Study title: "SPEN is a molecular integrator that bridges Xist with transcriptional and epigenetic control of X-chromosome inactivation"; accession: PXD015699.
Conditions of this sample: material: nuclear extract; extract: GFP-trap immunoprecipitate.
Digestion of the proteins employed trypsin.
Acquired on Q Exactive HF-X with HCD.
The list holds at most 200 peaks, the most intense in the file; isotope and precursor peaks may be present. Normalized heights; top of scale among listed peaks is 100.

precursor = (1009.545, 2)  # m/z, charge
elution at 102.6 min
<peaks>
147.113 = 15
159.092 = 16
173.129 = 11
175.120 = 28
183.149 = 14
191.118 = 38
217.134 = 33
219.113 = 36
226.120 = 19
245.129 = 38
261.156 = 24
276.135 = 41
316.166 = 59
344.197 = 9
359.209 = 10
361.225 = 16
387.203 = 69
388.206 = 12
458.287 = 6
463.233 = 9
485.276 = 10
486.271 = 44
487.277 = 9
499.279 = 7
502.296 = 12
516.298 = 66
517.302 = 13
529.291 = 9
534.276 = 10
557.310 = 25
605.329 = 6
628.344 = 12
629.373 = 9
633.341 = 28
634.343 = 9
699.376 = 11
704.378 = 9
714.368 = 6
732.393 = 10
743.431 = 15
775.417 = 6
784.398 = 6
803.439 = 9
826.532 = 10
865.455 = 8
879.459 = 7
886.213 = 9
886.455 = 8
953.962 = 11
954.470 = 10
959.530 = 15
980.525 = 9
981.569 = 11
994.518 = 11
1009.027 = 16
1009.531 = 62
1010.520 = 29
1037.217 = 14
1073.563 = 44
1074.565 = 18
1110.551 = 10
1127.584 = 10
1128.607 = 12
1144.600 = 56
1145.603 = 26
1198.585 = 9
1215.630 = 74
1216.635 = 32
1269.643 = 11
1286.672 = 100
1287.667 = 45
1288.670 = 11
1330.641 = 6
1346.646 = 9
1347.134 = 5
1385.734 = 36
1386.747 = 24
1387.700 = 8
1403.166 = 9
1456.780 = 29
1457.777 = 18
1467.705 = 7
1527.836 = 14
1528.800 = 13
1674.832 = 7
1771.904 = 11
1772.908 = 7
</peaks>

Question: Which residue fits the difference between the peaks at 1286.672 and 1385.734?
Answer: Gap: 99.062 | Match: valine (V) | Residue mass: 99.068

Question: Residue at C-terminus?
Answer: R, arginine.

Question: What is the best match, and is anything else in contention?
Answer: FVPFAAVAAANCINIPLMR, 0.90

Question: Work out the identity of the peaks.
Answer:
1286.672,y12
1215.630,y11
387.203,internal-PFAA
516.298,y4
316.166,internal-PFA
1144.600,y10
1287.667,y12+i
486.271,internal-PFAAV
1073.563,y9
191.118,internal-FA-CO
245.129,internal-PF
1385.734,y13
219.113,internal-FA
217.134,internal-PF-CO
1216.635,y11+i
1456.780,y14
175.120,y1
633.341,b6
1145.603,y10+i
557.310,internal-PFAAVA
1386.747,y13+i
1457.777,y14+i
1074.565,y9+i
959.530,y8
743.431,y6
1527.836,y15
517.302,y4+i
388.206,internal-PFAA+i
1288.670,y12+2i
1771.904,y17
1269.643,y12-NH3
1127.584,y10-NH3
1198.585,y11-NH3
629.373,y5
487.277,internal-PFAAV+i
344.197,b3
803.439,b8
634.343,b6+i
886.455,y17^2
1772.908,y17+i
499.279,y4-NH3

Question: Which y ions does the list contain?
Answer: y1, y4, y5, y6, y8, y9, y10, y11, y12, y13, y14, y15 and y17.

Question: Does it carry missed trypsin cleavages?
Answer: None were missed.

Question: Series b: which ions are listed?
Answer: b3, b6 and b8.

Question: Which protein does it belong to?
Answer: Sideroflexin-1 (Sfxn1, Q99JR1), residues 179 to 197 (shared; other genes: 1).